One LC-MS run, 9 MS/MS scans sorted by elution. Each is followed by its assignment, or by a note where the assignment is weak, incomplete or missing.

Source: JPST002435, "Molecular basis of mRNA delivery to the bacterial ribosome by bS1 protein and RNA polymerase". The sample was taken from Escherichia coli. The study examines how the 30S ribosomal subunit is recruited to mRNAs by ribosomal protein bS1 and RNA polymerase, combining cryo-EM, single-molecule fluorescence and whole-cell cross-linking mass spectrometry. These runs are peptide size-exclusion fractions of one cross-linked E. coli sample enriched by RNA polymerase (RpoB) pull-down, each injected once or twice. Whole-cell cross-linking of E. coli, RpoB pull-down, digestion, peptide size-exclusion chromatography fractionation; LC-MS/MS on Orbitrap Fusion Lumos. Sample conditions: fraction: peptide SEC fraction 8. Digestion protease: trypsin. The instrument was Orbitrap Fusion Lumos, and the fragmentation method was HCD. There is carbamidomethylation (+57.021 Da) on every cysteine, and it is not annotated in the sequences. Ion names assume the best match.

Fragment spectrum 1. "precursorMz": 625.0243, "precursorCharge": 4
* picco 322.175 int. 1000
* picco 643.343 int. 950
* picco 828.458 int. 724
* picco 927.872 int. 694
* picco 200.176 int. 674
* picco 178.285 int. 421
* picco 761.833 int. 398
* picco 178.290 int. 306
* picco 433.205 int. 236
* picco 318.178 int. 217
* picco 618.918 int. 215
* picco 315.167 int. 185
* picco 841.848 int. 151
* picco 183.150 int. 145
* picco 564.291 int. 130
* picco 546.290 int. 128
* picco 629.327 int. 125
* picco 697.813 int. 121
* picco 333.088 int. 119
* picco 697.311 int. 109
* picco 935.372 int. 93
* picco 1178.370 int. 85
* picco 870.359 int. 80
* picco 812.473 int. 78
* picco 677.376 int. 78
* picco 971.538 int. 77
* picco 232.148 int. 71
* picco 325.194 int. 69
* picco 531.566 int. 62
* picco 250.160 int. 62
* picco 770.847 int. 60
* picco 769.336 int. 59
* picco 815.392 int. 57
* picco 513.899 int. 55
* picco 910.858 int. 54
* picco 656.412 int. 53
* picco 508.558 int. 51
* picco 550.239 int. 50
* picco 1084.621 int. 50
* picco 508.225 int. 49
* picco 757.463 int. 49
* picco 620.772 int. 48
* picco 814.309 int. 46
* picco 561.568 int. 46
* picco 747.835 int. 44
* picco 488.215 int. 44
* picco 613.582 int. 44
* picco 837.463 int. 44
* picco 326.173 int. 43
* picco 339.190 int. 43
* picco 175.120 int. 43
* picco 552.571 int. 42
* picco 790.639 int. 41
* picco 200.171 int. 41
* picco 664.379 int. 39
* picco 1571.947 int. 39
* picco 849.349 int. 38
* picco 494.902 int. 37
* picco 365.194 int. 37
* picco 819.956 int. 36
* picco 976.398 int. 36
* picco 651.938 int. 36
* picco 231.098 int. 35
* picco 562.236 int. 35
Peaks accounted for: 175.12 = y1, 318.18 = y2, 433.21 = y3, 546.29 = y4, 643.34 = y5, 322.18 = y5++, 815.39 = y7, 488.22 = y8++, 910.86 = y15++, 365.19 = b3, 564.29 = b5, 677.38 = b6, 339.19 = b6++, 697.31 = b12++, 761.83 = b13++, 508.23 = b13+++, 841.85 = b14++, 561.57 = b14+++, 870.36 = b15++, 927.87 = b16++, 618.92 = b16+++, 976.40 = b17++, 620.77 = prec-NH3++++, 326.17 = int(DPI), 333.09 = int(CGD), 508.56 = b13+++ iso1, 697.81 = b12++ iso1
Sequences that fit:
  LNHQAISATHCCECGDPIDE[+14.0157]R: 0.90
Measured neutral mass: 2496.068 Da
Order not fixed by the main ion series: L1-H3, Q4-A5, S7-C12

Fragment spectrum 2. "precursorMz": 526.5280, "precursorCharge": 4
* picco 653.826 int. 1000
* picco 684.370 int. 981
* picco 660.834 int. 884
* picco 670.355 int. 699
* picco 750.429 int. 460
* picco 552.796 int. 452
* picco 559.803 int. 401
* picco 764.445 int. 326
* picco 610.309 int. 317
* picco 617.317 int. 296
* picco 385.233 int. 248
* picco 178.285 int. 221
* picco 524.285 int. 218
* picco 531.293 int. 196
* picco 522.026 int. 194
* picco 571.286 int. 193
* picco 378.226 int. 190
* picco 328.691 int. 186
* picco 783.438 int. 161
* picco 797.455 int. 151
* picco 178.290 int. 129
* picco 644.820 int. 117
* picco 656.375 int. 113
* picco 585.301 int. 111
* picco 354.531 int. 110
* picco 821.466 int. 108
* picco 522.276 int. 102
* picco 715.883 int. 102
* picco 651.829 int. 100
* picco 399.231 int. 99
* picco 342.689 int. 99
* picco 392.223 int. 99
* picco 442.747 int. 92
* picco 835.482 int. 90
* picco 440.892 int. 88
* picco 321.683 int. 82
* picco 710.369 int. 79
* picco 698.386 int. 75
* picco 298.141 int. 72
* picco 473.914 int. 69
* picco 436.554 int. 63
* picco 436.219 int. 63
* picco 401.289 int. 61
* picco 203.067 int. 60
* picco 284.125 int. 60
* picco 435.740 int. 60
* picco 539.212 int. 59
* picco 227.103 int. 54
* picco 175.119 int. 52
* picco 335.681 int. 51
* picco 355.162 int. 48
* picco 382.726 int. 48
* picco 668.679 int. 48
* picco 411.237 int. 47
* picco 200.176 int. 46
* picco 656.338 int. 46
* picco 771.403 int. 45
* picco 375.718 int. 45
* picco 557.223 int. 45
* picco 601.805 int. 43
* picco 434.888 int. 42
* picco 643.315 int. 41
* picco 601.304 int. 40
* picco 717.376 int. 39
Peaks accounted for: no assignments
Sequences that fit: unassigned
Measured neutral mass: 2102.083 Da

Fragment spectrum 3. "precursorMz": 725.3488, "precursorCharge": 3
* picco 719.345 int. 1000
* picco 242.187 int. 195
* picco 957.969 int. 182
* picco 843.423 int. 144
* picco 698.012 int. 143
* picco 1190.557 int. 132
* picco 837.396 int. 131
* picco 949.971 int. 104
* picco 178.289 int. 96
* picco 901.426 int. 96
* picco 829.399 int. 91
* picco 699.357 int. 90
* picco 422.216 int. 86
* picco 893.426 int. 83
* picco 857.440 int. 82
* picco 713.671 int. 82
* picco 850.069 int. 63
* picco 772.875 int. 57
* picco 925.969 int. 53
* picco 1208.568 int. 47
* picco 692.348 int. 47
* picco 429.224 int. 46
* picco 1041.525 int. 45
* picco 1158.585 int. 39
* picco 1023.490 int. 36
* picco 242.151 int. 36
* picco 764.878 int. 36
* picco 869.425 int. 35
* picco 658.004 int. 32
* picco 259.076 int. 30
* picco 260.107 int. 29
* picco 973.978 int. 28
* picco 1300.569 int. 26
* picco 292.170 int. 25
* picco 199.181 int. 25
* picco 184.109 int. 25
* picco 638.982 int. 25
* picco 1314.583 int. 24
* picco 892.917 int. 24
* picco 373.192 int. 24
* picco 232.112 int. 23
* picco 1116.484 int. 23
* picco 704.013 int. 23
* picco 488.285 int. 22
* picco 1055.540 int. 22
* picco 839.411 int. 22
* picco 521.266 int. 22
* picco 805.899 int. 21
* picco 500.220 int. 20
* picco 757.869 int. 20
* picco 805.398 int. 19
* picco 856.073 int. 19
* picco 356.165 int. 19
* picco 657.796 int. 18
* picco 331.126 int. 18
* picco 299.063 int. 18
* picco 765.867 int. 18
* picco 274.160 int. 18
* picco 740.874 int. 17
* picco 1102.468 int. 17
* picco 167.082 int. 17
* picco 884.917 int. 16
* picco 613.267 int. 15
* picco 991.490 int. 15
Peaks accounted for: 488.29 = y4, 843.42 = y7, 422.22 = y7++, 1041.53 = y9, 521.27 = y9++, 699.36 = y12++, 772.88 = y13++, 837.40 = y14++, 901.43 = y15++, 957.97 = y16++, 638.98 = y16+++, 1023.49 = y17++, 260.11 = b2, 373.19 = b3, 740.87 = y13-CH4SO++, 805.40 = y14-CH4SO++, 869.43 = y15-CH4SO++, 892.92 = y15-NH3++, 925.97 = y16-CH4SO++, 991.49 = y17-CH4SO++, 356.17 = b3-NH3, 613.27 = b5-NH3, 1116.48 = b9-NH3, 1314.58 = b11-NH3, 657.80 = b11-NH3++, 232.11 = a2, 704.01 = prec-CH4SO+++, 719.35 = prec-H2O+++, 242.15 = int(LQ), 805.90 = y14-CH4SO++ iso1
Sequences that fit:
  QMLQEM[+15.9949]GRE[+14.0157]PTPEELAER: 0.55
  QMLQEM[+15.9949]GR[+14.0157]EPTPEELAER: 0.25
  anything else: 0.20
Localization is not certain.
Measured neutral mass: 2173.025 Da

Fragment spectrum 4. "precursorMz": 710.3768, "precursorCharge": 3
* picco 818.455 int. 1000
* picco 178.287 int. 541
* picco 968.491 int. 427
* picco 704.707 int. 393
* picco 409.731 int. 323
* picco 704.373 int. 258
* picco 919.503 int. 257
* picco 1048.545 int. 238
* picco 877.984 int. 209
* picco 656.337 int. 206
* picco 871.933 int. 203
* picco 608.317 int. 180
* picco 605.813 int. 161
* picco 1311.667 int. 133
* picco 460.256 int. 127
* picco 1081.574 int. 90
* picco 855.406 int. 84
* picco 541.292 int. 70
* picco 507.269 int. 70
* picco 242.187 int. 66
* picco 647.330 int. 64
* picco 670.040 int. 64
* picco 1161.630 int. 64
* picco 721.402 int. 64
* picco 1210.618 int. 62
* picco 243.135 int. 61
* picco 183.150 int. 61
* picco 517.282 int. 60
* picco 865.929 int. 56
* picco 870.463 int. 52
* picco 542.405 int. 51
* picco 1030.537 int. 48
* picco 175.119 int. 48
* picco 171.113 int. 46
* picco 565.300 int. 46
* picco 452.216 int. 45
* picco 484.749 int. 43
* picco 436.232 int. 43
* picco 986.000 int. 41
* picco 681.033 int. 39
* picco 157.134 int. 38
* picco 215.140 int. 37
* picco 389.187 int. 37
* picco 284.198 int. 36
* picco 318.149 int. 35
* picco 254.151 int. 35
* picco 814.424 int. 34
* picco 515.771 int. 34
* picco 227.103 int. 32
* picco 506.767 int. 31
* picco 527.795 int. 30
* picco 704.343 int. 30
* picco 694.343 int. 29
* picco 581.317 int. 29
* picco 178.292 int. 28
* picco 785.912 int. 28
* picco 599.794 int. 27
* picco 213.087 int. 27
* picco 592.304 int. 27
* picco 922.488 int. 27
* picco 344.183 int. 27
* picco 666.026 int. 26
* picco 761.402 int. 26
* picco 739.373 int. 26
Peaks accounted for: 175.12 = y1, 436.23 = y3, 507.27 = y4, 608.32 = y5, 721.40 = y6, 818.46 = y7, 409.73 = y7++, 919.50 = y8, 460.26 = y8++, 1048.55 = y9, 1161.63 = y10, 581.32 = y10++, 171.11 = b2, 318.15 = b3, 389.19 = b4, 517.28 = b5, 855.41 = b9, 968.49 = b10, 484.75 = b10++, 1081.57 = b11, 541.29 = b11++, 1210.62 = b12, 605.81 = b12++, 1311.67 = b13, 656.34 = b13++, 761.40 = b15++, 1030.54 = y9-H2O, 515.77 = y9-H2O++, 254.15 = b3-CH4SO, 647.33 = b13-H2O++, 704.37 = prec-H2O+++, 704.71 = prec-NH3+++, 215.14 = int(IT), 243.14 = int(IE), 344.18 = int(IET), 452.22 = int(PD[-18.0106]GSI), 565.30 = int(PD[-18.0106]GSII)
Sequences that fit:
  GLM[+15.9949]AKPD[-18.0106]GSIIETPITANFR: 0.45
  GLM[+15.9949]AKPDGS[-18.0106]IIETPITANFR: 0.40
  anything else: 0.15
Localization is not certain.
Measured neutral mass: 2128.109 Da

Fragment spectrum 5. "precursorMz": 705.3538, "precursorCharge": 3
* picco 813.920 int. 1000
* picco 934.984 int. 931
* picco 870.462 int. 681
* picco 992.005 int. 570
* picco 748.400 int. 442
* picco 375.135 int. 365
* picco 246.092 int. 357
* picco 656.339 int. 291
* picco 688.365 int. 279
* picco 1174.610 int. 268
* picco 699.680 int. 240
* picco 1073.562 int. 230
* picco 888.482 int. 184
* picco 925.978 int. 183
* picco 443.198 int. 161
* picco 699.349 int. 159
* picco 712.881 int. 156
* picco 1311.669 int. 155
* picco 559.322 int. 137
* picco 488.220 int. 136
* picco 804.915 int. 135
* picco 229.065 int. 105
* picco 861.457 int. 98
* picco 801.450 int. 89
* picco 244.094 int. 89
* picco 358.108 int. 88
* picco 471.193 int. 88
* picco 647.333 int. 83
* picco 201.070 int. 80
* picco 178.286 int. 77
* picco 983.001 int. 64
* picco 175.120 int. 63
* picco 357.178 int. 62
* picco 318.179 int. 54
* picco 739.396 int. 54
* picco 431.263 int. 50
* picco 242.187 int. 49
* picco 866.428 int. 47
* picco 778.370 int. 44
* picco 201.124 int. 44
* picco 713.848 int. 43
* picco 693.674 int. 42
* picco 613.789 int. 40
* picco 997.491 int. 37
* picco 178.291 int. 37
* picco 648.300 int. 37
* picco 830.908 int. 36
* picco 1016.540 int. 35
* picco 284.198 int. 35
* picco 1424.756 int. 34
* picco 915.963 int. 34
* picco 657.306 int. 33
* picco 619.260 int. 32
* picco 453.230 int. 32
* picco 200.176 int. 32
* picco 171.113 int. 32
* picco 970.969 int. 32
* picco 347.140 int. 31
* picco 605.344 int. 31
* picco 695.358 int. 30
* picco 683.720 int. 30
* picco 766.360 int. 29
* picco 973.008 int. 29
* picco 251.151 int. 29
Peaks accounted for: 175.12 = y1, 318.18 = y2, 431.26 = y3, 559.32 = y4, 688.37 = y5, 801.45 = y6, 888.48 = y7, 1016.54 = y8, 1073.56 = y9, 1174.61 = y10, 1311.67 = y11, 656.34 = y11++, 1424.76 = y12, 712.88 = y12++, 748.40 = y13++, 813.92 = y14++, 870.46 = y15++, 934.98 = y16++, 992.01 = y17++, 246.09 = b2, 375.14 = b3, 488.22 = b4, 619.26 = b5, 613.79 = b11++, 657.31 = b12++, 713.85 = b13++, 778.37 = b14++, 647.33 = y11-H2O++, 739.40 = y13-H2O++, 804.92 = y14-H2O++, 861.46 = y15-H2O++, 925.98 = y16-H2O++, 983.00 = y17-H2O++, 229.07 = b2-NH3, 358.11 = b3-NH3, 471.19 = b4-NH3, 648.30 = b12-H2O++, 347.14 = a3, 699.35 = prec-H2O+++, 699.68 = prec-NH3+++, 201.12 = int(SL), 244.09 = int(NE), 251.15 = int(LH), 357.18 = int(NEL), 453.23 = int(MALH)
Sequences that fit:
  MNELMALHTGQSLEQIE[+14.0157]R: 0.90
Measured neutral mass: 2113.040 Da
Order not fixed by the main ion series: none

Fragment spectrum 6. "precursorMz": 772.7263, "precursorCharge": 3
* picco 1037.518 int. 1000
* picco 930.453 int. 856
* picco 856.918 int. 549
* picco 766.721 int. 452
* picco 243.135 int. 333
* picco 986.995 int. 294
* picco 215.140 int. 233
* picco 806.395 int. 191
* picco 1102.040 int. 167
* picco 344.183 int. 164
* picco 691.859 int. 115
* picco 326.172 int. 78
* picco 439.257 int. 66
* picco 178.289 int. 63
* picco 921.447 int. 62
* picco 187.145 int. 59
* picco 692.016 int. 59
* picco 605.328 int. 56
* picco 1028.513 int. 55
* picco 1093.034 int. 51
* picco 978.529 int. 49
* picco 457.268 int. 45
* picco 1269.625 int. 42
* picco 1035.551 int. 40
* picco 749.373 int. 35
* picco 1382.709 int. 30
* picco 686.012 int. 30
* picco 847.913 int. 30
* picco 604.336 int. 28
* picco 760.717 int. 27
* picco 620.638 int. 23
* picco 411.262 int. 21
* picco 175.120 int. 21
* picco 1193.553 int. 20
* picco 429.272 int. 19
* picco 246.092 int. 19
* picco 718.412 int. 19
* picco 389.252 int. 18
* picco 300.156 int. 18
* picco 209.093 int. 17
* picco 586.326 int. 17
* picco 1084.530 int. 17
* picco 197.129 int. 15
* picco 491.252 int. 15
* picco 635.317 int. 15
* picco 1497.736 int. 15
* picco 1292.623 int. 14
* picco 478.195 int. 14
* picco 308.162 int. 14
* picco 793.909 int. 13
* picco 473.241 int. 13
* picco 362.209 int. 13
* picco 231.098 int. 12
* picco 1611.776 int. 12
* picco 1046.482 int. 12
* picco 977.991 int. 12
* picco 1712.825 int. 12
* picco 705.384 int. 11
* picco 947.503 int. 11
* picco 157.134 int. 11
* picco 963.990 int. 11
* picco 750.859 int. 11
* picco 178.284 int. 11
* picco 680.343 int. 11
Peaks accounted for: 175.12 = y1, 389.25 = y3, 605.33 = y5, 718.41 = y6, 978.53 = y8, 1035.55 = y9, 1269.63 = y11, 635.32 = y11++, 1382.71 = y12, 691.86 = y12++, 1497.74 = y13, 749.37 = y13++, 1611.78 = y14, 806.40 = y14++, 1712.83 = y15, 856.92 = y15++, 930.45 = y16++, 987.00 = y17++, 1037.52 = y18++, 692.02 = y18+++, 1102.04 = y19++, 243.14 = b2, 344.18 = b3, 457.27 = b4, 604.34 = b5, 705.38 = b6, 921.45 = y16-H2O++, 977.99 = y17-H2O++, 1028.51 = y18-H2O++, 1093.03 = y19-H2O++, 326.17 = b3-H2O, 439.26 = b4-H2O, 586.33 = b5-H2O, 847.91 = b15-NH3++, 215.14 = a2, 429.27 = a4, 766.72 = prec-H2O+++, 231.10 = int(ET), 362.21 = int(TLF), 478.20 = int(FTND), 491.25 = int(ETLF)
Sequences that fit:
  IETLFTNDLD[-18.0106]HGPYISETLR: 0.90
Measured neutral mass: 2315.157 Da
Order not fixed by the main ion series: D10-H11, P13-Y14, S16-E17, T18-L19

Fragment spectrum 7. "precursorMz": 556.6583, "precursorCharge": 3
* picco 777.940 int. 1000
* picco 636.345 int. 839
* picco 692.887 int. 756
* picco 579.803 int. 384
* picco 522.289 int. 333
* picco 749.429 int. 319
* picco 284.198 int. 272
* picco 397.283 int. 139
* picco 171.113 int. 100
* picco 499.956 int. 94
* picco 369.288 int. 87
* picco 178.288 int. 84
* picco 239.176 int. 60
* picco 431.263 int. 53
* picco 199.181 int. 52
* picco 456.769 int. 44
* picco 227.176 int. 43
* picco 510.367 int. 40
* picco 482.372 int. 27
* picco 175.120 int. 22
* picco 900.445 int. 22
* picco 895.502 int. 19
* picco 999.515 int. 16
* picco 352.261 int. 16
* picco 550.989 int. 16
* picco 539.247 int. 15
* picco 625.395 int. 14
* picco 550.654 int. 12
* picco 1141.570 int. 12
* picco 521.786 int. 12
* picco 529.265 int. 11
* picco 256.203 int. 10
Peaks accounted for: 175.12 = y1, 431.26 = y3, 456.77 = y7++, 522.29 = y8++, 579.80 = y9++, 636.35 = y10++, 692.89 = y11++, 749.43 = y12++, 499.96 = y12+++, 777.94 = y13++, 171.11 = b2, 284.20 = b3, 397.28 = b4, 510.37 = b5, 625.40 = b6, 529.27 = y4-NH3, 895.50 = y7-NH3, 1141.57 = y9-NH3, 256.20 = a3, 369.29 = a4, 482.37 = a5, 550.65 = prec-H2O+++, 199.18 = int(LL-CO), 227.18 = int(LL), 550.99 = prec-H2O+++ iso1
Sequences that fit:
  IGLLLDMPLRDIE[+14.0157]R: 0.85
  anything else: 0.15
Measured neutral mass: 1666.953 Da
Order not fixed by the main ion series: P8-D11, I12-E13

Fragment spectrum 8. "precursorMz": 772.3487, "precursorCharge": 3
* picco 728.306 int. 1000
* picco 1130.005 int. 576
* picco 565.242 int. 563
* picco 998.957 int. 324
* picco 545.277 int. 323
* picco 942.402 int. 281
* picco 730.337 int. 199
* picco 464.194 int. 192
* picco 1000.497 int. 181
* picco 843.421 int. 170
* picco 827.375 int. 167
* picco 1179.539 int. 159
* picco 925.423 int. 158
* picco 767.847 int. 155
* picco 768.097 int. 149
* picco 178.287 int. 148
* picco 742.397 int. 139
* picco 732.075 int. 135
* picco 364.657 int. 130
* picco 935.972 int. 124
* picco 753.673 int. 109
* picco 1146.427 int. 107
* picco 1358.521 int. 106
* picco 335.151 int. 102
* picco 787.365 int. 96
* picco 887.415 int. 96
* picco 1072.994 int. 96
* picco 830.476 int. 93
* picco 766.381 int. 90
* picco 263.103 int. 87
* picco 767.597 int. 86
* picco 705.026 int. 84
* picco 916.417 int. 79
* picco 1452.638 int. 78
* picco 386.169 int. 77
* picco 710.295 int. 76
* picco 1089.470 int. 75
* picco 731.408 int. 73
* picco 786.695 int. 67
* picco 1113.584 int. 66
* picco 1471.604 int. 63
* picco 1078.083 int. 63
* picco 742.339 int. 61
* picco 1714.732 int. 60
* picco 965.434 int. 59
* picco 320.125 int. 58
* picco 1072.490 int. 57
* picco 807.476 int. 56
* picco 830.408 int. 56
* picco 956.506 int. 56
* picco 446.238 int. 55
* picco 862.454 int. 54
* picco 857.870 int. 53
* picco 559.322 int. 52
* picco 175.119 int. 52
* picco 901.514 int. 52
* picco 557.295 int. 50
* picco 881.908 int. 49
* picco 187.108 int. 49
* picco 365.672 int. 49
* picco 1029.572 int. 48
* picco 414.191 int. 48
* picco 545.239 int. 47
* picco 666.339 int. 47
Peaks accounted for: 175.12 = y1, 730.34 = y5, 365.67 = y5++, 843.42 = y6, 956.51 = y7, 386.17 = b4, 1358.52 = b14, 1471.60 = b15, 666.34 = y5-CH4SO, 1714.73 = b17-NH3
Sequences that fit:
  AEGQPDAAMEDGDALIFM[+15.9949]NFR with an M+1 precursor: 0.90
Measured neutral mass: 2314.024 Da (M+1 peak)
Order not fixed by the main ion series: A1-Q4, P5-A14, F17-F20

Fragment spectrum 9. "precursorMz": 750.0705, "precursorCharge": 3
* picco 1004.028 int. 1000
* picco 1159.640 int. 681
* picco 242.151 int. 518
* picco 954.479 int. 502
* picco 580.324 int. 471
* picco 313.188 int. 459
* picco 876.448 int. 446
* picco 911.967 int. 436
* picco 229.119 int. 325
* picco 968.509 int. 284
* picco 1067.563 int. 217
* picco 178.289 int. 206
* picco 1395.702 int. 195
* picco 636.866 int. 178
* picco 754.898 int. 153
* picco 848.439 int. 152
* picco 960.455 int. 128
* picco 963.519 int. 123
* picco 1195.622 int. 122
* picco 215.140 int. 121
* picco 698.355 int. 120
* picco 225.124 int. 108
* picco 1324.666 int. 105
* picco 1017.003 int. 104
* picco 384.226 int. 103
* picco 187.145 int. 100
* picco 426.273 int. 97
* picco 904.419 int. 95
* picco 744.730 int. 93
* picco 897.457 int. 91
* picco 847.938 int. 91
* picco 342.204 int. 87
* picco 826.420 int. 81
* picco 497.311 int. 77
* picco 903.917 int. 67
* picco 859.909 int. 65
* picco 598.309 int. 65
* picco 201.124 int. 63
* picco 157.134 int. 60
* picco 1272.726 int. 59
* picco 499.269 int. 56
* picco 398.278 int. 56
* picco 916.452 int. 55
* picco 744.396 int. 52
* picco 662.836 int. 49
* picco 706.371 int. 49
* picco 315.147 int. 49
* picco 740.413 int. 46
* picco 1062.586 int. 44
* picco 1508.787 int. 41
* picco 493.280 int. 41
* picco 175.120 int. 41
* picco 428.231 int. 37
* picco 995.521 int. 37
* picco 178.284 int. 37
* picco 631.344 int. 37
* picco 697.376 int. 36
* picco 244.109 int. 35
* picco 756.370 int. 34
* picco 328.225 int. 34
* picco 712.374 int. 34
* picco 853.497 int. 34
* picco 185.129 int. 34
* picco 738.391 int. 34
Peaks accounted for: no assignments
Sequences that fit: not identified
Measured neutral mass: 2247.190 Da